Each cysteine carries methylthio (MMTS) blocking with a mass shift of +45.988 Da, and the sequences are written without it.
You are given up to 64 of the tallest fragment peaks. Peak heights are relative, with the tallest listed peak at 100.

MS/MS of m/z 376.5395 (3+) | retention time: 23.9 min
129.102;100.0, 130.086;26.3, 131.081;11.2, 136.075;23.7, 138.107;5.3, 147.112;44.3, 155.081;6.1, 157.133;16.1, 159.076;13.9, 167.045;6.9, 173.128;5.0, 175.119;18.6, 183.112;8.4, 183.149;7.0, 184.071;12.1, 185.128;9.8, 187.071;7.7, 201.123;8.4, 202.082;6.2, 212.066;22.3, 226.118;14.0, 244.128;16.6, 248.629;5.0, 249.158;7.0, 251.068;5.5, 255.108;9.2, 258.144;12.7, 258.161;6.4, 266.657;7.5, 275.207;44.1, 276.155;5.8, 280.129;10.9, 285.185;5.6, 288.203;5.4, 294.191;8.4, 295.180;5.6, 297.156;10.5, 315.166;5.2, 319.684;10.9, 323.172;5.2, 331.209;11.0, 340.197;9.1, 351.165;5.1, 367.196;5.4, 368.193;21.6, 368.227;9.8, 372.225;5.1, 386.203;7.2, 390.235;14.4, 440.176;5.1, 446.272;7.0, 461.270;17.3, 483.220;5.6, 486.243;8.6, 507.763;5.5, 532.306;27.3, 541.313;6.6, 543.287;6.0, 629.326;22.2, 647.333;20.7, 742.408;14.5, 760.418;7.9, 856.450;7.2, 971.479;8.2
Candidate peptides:
1. IASNLD(-18.01)AADKK: 65%
2. IAS(-18.01)NLDAADKK: 25%
Same sequence; the site is what is uncertain.
Neutral mass: 1126.597 Da
Annotation for the first candidate:
129.102;100.0 "y1-H2O", 130.086;26.3 "y1-NH3", 131.081;11.2 "none", 136.075;23.7 "none", 138.107;5.3 "y2^2", 147.112;44.3 "y1", 155.081;6.1 "none", 157.133;16.1 "a2", 159.076;13.9 "none", 167.045;6.9 "none", 173.128;5.0 "none", 175.119;18.6 "none", 183.112;8.4 "none", 183.149;7.0 "none", 184.071;12.1 "none", 185.128;9.8 "b2", 187.071;7.7 "none", 201.123;8.4 "none", 202.082;6.2 "none", 212.066;22.3 "none", 226.118;14.0 "none", 244.128;16.6 "none", 248.629;5.0 "none", 249.158;7.0 "none", 251.068;5.5 "none", 255.108;9.2 "none", 258.144;12.7 "y5-NH3^2", 258.161;6.4 "none", 266.657;7.5 "y5^2", 275.207;44.1 "y2", 276.155;5.8 "none", 280.129;10.9 "none", 285.185;5.6 "none", 288.203;5.4 "none", 294.191;8.4 "none", 295.180;5.6 "none", 297.156;10.5 "none", 315.166;5.2 "y6^2", 319.684;10.9 "none", 323.172;5.2 "none", 331.209;11.0 "none", 340.197;9.1 "none", 351.165;5.1 "none", 367.196;5.4 "none", 368.193;21.6 "b4-H2O", 368.227;9.8 "none", 372.225;5.1 "y3-H2O", 386.203;7.2 "b4", 390.235;14.4 "y3", 440.176;5.1 "none", 446.272;7.0 "none", 461.270;17.3 "y4", 483.220;5.6 "none", 486.243;8.6 "none", 507.763;5.5 "y10^2", 532.306;27.3 "y5", 541.313;6.6 "none", 543.287;6.0 "none", 629.326;22.2 "y6", 647.333;20.7 "none", 742.408;14.5 "y7", 760.418;7.9 "none", 856.450;7.2 "y8", 971.479;8.2 "none"

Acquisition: Species of origin: Marchantia polymorpha. Cleaved with trypsin. Instrument and fragmentation method: Orbitrap Exploris 480, HCD.